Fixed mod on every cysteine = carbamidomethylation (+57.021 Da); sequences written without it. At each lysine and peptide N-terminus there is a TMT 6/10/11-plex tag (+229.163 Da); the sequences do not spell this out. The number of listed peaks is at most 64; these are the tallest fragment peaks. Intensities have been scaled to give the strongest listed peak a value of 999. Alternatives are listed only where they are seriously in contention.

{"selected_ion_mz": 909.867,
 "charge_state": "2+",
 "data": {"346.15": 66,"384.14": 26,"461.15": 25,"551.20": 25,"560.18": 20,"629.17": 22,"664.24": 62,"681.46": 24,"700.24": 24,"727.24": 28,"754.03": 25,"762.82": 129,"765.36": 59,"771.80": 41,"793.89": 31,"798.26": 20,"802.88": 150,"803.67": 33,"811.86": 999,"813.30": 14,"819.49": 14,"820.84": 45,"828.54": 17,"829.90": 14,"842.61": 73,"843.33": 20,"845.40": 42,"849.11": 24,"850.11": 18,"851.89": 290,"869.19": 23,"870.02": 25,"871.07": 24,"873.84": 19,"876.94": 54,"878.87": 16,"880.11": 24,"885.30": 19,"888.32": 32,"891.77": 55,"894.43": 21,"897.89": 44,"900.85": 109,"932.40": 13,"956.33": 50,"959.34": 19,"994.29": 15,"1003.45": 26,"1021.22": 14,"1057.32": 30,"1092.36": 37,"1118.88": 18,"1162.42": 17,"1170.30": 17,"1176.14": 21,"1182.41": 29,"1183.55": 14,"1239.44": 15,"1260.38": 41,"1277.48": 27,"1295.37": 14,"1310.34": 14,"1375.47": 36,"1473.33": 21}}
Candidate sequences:
1. T[Phospho]AS[Phospho]LTSAAS[Phospho]VDGNR, probability 0.99
Mods: phosphorylation on T1, phosphorylation on S3 and phosphorylation on S9; Elemental formula: C61[13C]4H115N19[15N]O34P3; Calculated monoisotopic mass: 1817.7202 Da; Cleavages seen: 5 of 13; Source protein: Protein NDRG2 (NDRG2, Q9UN36); Location: 330-343; Species: Homo sapiens; Neutral mass: 1817.719 Da; Stretches of unproven order: T1-L4, S6-A8, S9-V10, G12-R14
Peak annotations:
mz,ion
346.15,y3+
384.14,b2-H3PO4+
461.15,y4+
551.20,b3-H3PO4+
629.17,y6-H3PO4+
664.24,b4-H3PO4+
700.24,y7-H3PO4+
727.24,y6+
765.36,b5-H3PO4+
845.40,b5-H2O+
900.85,prec-H2O++
956.33,y9+
959.34,y10-H3PO4+
1003.45,b7-H2O+
1057.32,y10+
1092.36,b8+
1239.44,y12-H3PO4+
1260.38,b10-H3PO4+
1375.47,b11-H3PO4+

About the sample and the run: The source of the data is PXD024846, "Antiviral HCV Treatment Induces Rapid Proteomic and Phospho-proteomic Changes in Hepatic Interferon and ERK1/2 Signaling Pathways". Derived from Homo sapiens. Sample details: material: liver biopsy; clinical group: chronic hepatitis C virus infection; treatment: before and after direct-acting antiviral therapy mixed in TMT plex. Spectra from Orbitrap Fusion. Fragments were measured at unit resolution, so match them within 0.5 m/z.